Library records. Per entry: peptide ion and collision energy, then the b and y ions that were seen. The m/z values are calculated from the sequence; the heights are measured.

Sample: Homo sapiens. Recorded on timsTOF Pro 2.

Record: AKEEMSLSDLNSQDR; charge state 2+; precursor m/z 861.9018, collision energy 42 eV
> 589.2650 30 b5+
> 619.2794 38 y5+
> 676.2971 36 b6+
> 789.3811 27 b7+
> 847.3904 20 y7+
> 934.4225 100 y8+
> 1047.5065 27 y9+
> 1134.5386 36 y10+

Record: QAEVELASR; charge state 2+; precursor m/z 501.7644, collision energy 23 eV
> 262.1510 56 y2+
> 329.1456 30 b3+
> 333.1881 34 y3+
> 428.2140 20 b4+
> 446.2722 67 y4+
> 575.3148 84 y5+
> 674.3832 56 y6+
> 803.4258 100 y7+
> 874.4629 61 y8+

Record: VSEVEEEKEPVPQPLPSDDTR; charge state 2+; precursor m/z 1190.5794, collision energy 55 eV
> 544.2613 47 b5+
> 673.3039 15 b6+
> 690.3053 19 y6+
> 802.3465 83 b7+
> 900.4421 65 y8+
> 930.4415 40 b8+
> 1059.4840 100 b9+
> 1125.5535 80 y10+
> 1224.6219 79 y11+
> 1321.6747 39 y12+
> 1450.7173 7 y13+
> 1578.8123 35 y14+
> 1690.8534 28 b15+

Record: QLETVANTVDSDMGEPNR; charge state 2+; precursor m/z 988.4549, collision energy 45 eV
> 386.2146 100 y3+
> 515.2573 74 y4+
> 571.3086 69 b5+
> 572.2787 53 y5+
> 642.3457 40 b6+
> 703.3192 46 y6+
> 756.3887 65 b7+
> 857.4363 66 b8+
> 956.5048 71 b9+
> 1119.4735 94 y10+
> 1334.5641 7 y12+
> 1405.6012 62 y13+